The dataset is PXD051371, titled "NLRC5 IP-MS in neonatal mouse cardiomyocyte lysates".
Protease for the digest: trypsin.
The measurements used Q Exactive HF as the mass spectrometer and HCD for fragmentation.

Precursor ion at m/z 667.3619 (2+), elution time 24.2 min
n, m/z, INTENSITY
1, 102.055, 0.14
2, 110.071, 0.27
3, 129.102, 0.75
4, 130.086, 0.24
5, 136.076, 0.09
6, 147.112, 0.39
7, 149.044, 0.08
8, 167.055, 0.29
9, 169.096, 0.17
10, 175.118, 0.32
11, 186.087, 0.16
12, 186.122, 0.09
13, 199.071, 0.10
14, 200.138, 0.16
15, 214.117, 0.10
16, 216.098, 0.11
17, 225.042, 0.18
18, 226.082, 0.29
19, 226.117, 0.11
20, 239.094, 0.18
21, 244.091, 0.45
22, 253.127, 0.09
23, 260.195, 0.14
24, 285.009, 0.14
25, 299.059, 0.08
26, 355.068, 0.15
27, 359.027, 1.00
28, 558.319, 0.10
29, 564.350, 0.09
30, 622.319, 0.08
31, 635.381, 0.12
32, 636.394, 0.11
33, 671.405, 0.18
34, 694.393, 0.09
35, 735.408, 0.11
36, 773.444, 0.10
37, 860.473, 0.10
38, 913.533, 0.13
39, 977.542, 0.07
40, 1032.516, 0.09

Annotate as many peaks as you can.
y(1) +K 147.112, y(2) +L 260.195, y(5) +M(+15.99)TN 622.319, y(6) +L 735.408, y(8) +NK 977.542, b(2) +EN 244.091, y(1)-H2O 129.102, y(1)-NH3 130.086, y(5)-CH4SO 558.319, y(6)-CH4SO 671.405, b(2)-H2O 226.082, b(6)-H2O 694.393, a(1) 102.055, a(2) 216.098

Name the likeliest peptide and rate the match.
1. ENLNKLM(+15.99)TNLK, near certain

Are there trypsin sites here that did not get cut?
The count is 1, after K5.

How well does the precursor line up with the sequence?
Compared with the calculated m/z (667.3608), the error amounts to +1.6 ppm.

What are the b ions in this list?
b2.

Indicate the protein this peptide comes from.
Myosin-4 (Myh4, Q5SX39), residues 657 to 667; the same sequence is also encoded elsewhere (other genes: 1).